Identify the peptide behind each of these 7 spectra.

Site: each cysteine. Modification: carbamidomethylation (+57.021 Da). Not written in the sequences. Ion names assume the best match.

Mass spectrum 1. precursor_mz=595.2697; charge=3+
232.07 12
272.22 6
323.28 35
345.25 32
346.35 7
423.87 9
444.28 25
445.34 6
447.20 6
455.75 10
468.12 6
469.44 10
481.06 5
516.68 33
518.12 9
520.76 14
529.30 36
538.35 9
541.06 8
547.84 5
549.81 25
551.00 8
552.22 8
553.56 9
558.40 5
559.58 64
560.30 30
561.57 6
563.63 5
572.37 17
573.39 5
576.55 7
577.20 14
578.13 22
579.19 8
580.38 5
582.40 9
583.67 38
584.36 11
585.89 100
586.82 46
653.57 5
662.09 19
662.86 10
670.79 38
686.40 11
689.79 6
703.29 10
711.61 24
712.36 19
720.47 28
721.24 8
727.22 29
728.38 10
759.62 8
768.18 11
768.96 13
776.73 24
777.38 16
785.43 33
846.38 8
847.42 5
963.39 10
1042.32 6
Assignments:
- y2, 232.07
- y3, 345.25
- y7++, 423.87
- y4, 444.28
- y4 13C, 445.34
- y8++, 481.06
- y9++, 529.30
- b9++, 549.81
- y5, 572.37
- y5 13C, 573.39
- b11++, 670.79
- y6, 686.40
- b12++, 720.47
- b6, 727.22
- b6 13C, 728.38
- y13++, 785.43
- y7, 846.38
- y7 13C, 847.42
Assignment: DVTHNCPNCNQVIGR 99%
Elemental formula: C70H114N26O25S2; Explained intensity: 31%; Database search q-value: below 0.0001; Measured neutral mass: 1782.787 Da

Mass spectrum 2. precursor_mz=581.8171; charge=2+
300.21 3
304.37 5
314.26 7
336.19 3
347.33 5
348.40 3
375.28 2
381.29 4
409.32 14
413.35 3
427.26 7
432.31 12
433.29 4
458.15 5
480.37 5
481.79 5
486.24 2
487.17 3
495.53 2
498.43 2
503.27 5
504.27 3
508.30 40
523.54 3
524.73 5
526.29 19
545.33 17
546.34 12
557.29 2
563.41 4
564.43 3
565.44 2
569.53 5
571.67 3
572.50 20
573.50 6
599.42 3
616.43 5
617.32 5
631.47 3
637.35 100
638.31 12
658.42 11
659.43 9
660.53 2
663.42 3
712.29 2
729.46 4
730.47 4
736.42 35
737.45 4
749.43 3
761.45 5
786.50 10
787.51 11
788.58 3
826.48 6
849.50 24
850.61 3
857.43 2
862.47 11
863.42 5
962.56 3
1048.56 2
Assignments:
- b3, 314.26
- b4-H2O, 409.32
- b4, 427.26
- b5-H2O, 508.30
- b5, 526.29
- y5, 637.35
- y5 13C, 638.31
- y6, 736.42
- y6 13C, 737.45
- b7, 786.50
- y7, 849.50
- y7 13C, 850.61
- y8, 962.56
Assignment: EAIIVPYMAR 99%
Elemental formula: C53H87N13O14S; Explained intensity: 52%; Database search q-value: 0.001; Measured neutral mass: 1161.620 Da

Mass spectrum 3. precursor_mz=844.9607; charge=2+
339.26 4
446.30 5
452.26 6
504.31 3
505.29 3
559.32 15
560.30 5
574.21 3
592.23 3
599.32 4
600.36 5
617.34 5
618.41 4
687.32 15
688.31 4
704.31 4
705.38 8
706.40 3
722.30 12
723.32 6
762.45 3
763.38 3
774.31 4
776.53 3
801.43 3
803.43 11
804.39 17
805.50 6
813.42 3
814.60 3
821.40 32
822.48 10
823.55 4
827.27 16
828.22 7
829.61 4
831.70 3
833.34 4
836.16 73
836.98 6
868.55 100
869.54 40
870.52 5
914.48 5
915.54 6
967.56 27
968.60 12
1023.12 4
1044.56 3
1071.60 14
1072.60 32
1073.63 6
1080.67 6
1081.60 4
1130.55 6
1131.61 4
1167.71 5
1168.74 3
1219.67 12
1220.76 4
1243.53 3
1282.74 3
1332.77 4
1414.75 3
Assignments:
- y4, 446.30
- b4-H2O, 504.31
- y5, 559.32
- y5 13C, 560.30
- b5-NH3, 592.23
- b6-H2O, 704.31
- b6-NH3, 705.38
- b6-NH3 13C, 706.40
- b6, 722.30
- b6 13C, 723.32
- b7-H2O, 803.43
- b7-NH3, 804.39
- b7-NH3 13C, 805.50
- b7, 821.40
- b7 13C, 822.48
- precursor-H2O++, 836.16
- y8, 868.55
- y8 13C, 869.54
- y9, 967.56
- y9 13C, 968.60
- y10, 1080.67
- y10 13C, 1081.60
- b10, 1130.55
- b10 13C, 1131.61
- y11, 1167.71
- y11 13C, 1168.74
- b11, 1243.53
- y12, 1282.74
Assignment: QFMDSLVPLVISSPR 90%
Elemental formula: C76H125N19O22S; Explained intensity: 66%; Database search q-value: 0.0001; Measured neutral mass: 1687.907 Da

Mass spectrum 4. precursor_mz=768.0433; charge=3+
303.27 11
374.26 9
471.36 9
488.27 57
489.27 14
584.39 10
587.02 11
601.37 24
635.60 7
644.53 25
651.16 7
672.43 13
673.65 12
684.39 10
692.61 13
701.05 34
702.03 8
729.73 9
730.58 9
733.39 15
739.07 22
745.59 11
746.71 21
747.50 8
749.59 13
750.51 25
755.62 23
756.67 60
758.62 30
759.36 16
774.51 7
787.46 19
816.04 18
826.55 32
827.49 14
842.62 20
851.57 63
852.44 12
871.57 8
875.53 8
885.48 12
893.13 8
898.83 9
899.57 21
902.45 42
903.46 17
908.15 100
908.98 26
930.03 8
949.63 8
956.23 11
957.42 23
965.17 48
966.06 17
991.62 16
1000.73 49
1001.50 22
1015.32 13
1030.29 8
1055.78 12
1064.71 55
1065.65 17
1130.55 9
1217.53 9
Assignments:
- y2, 303.27
- y3, 374.26
- y4, 488.27
- y4 13C, 489.27
- b11++, 587.02
- y5, 601.37
- b12++, 644.53
- y6, 672.43
- b6, 684.39
- b13++, 701.05
- y13++, 739.07
- b14-H2O++, 749.59
- b14++, 758.62
- y14++, 774.51
- y7, 787.46
- b15++, 816.04
- b8, 826.55
- b8 13C, 827.49
- b16-H2O++, 842.62
- b16++, 851.57
- y8, 902.45
- y8 13C, 903.46
- b17++, 908.15
- b9, 957.42
- b18++, 965.17
- b19-H2O++, 991.62
- b19++, 1000.73
- b20++, 1064.71
- y10, 1130.55
- y11, 1217.53
Assignment: RLEGDIAAMQSDLDDALNAQR 99%
Elemental formula: C93H156N30O36S; Explained intensity: 63%; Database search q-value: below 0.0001; Measured neutral mass: 2301.108 Da

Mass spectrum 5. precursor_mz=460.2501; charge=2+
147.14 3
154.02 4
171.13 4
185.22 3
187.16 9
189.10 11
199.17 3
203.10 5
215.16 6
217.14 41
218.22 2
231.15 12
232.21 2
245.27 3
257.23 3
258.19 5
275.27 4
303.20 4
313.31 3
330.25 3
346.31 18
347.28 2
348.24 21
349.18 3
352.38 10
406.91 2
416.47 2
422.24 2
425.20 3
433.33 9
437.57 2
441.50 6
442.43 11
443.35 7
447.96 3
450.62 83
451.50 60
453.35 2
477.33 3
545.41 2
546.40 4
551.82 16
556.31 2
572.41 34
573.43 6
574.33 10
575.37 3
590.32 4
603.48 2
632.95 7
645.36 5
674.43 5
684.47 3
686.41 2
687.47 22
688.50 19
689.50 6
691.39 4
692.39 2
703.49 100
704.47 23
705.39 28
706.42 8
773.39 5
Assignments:
- y1, 147.14
- a2, 189.10
- b2-H2O, 199.17
- b2, 217.14
- y2-H2O, 257.23
- y2-NH3, 258.19
- y2, 275.27
- b3-H2O, 330.25
- y3, 346.31
- b3, 348.24
- y6++, 352.38
- a5, 546.40
- b5-H2O, 556.31
- y5, 572.41
- y5 13C, 573.43
- b5, 574.33
- b5 13C, 575.37
- b6, 645.36
- y6-NH3, 686.41
- y6, 703.49
- y6 13C, 704.47
- b7, 773.39
Assignment: SEMIIAQK 99%
Elemental formula: C39H70N10O13S; Explained intensity: 45%; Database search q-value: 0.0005; Measured neutral mass: 918.486 Da

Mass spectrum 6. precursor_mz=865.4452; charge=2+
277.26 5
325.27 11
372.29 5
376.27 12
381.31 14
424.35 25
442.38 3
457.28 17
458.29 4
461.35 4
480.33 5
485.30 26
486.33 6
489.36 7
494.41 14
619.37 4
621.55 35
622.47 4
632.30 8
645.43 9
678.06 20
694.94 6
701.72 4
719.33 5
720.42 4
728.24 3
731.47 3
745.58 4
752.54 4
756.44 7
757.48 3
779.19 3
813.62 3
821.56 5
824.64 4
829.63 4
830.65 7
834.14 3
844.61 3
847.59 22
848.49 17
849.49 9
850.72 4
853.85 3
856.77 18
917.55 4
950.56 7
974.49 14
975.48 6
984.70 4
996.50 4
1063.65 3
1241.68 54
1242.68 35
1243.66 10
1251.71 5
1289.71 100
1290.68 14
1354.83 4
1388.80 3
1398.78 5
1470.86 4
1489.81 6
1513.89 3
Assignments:
- b2, 277.26
- y3-NH3, 372.29
- b3, 376.27
- a4, 461.35
- y4-NH3, 485.30
- y4-NH3 13C, 486.33
- b4, 489.36
- y11++, 621.55
- y12++, 678.06
- y6, 731.47
- b7, 756.44
- b7 13C, 757.48
- b8, 813.62
- precursor-H2O++, 856.77
- y7, 917.55
- y8, 974.49
- y8 13C, 975.48
- y11, 1241.68
- y11 13C, 1242.68
- y12, 1354.83
Assignment: FEVLPGLGWDNLQNK 90%
Elemental formula: C80H120N20O23; Explained intensity: 41%; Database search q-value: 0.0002; Measured neutral mass: 1728.876 Da

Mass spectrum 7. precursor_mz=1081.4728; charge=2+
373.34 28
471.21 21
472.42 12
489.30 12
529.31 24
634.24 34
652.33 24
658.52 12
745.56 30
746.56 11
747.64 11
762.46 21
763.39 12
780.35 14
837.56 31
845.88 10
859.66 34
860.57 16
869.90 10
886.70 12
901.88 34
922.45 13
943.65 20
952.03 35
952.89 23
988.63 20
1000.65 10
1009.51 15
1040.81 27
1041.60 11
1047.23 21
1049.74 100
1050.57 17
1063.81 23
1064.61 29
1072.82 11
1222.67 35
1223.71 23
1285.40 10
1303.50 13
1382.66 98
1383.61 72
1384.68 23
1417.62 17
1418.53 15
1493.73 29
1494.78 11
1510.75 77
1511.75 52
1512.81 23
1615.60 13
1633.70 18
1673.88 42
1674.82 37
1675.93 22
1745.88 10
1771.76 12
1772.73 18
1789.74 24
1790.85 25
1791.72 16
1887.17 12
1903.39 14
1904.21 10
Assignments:
- y3, 373.34
- b6-H2O, 471.21
- y4, 472.42
- b6, 489.30
- y5 or y10-H2O++, 529.31
- b7-H2O, 634.24
- b7, 652.33
- y6, 658.52
- y7, 745.56
- y7 13C, 746.56
- b8-H2O, 762.46
- b8, 780.35
- y14++, 837.56
- y8, 859.66
- y8 13C, 860.57
- y16++, 901.88
- b9-H2O, 922.45
- y17++, 952.03
- y9, 988.63
- y18-H2O++, 1000.65
- y18++, 1009.51
- precursor-H2O++, 1072.82
- y11, 1222.67
- y11 13C, 1223.71
- b12, 1303.50
- y12, 1382.66
- y12 13C, 1383.61
- b13, 1417.62
- b13 13C, 1418.53
- y13-NH3, 1493.73
- y13-NH3 13C, 1494.78
- y13, 1510.75
- y13 13C, 1511.75
- b15-H2O, 1615.60
- b15, 1633.70
- y14, 1673.88
- y14 13C, 1674.82
- b17-H2O, 1771.76
- b17-NH3, 1772.73
- b17, 1789.74
- b17 13C, 1790.85
Assignment: GSDTGAYQCM(ox)SENSEGVLLK 99%
Elemental formula: C87H140N24O36S2; Explained intensity: 70%; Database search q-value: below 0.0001; Measured neutral mass: 2160.931 Da

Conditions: The sample is from Magallana gigas. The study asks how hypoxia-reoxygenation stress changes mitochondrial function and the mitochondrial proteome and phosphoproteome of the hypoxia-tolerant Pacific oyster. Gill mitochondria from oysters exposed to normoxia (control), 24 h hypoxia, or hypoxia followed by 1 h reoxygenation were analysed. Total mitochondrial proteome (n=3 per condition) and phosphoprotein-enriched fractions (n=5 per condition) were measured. The sample: material: gill mitochondria; extract: phosphoprotein-enriched mitochondrial proteins. Peptides were generated by digestion with trypsin. Fragments were measured at unit resolution, so match them within 0.5 m/z.